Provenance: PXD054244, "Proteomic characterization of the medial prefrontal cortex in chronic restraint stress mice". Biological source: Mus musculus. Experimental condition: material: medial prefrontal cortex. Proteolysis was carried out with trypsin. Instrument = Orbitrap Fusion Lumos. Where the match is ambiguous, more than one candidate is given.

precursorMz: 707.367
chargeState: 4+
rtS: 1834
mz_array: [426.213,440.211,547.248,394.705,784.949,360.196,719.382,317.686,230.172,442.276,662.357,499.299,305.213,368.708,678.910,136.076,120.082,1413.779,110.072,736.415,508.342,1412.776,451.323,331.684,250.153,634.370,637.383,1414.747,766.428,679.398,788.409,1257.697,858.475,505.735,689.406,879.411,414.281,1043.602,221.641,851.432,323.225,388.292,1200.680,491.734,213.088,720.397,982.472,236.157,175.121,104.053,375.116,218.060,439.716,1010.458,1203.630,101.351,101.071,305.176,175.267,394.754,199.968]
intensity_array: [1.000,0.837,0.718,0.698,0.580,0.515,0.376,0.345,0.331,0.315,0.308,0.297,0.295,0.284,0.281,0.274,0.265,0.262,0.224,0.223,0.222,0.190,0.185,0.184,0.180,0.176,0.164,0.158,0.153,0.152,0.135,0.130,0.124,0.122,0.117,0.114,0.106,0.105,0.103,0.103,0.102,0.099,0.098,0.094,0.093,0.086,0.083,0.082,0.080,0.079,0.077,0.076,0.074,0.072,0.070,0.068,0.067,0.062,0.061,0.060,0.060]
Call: [TMTpro]-HGYGC[Carbamidomethyl]MTFPDGTK[TMTpro]EEGK[TMTpro] 99%
Modifications: a TMTpro tag on the N-terminus, carbamidomethylation on C5, a TMTpro tag on K13 and a TMTpro tag on K17
Molecular formula: C105[13C]21H195N25[15N]6O37S2
Neutral mass: 2825.439 Da
Order taken from the database: G11-K13
Peak annotations:
| m/z | ion |
|---|---|
| 104.053 | imm M |
| 110.072 | imm H |
| 120.082 | imm F |
| 136.076 | imm Y |
| 213.088 | int PD |
| 218.060 | int GC[Carbamidomethyl] |
| 221.641 | b1++ |
| 250.153 | b2++ |
| 305.213 | whole tag |
| 331.684 | b3++ |
| 360.196 | b4++ |
| 414.281 | a1 |
| 440.211 | b5++ |
| 442.276 | b1 |
| 451.323 | y1 |
| 499.299 | b2 |
| 505.735 | b6++ |
| 508.342 | y2 |
| 547.248 | b7-H2O++ |
| 634.370 | a3 |
| 637.383 | y3 |
| 662.357 | b3 |
| 678.910 | y7++ |
| 719.382 | b4 |
| 736.415 | y8++ |
| 766.428 | y4 |
| 784.949 | y9++ |
| 858.475 | y10++ |
| 879.411 | b5 |
| 1010.458 | b6 |